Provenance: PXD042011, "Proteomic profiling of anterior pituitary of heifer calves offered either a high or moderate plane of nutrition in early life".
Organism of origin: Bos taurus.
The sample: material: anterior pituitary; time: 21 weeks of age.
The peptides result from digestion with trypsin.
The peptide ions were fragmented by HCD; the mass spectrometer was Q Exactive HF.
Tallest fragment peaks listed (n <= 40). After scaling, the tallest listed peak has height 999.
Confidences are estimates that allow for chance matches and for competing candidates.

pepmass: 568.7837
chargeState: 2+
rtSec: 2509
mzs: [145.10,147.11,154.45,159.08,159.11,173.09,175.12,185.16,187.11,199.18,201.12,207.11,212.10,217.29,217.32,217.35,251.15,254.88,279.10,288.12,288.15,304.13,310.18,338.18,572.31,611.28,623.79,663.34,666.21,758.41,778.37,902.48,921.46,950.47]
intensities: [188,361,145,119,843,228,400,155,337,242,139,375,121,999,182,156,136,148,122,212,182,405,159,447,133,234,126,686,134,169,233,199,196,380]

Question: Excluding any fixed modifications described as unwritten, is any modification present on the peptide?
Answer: None to report.

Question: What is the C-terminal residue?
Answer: R, that is, arginine.

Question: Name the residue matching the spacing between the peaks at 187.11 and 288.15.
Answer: Gap of 101.04 observed, consistent with residue mass 101.05 for threonine (T).

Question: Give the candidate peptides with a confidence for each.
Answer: SVTADPLDYR - near certain

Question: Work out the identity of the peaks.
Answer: a2 159.11, y5 663.34, y2 338.18, y1 175.12, b2 187.11, y6 778.37, internal TAD 288.12, b3 288.15

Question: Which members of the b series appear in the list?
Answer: b2 and b3.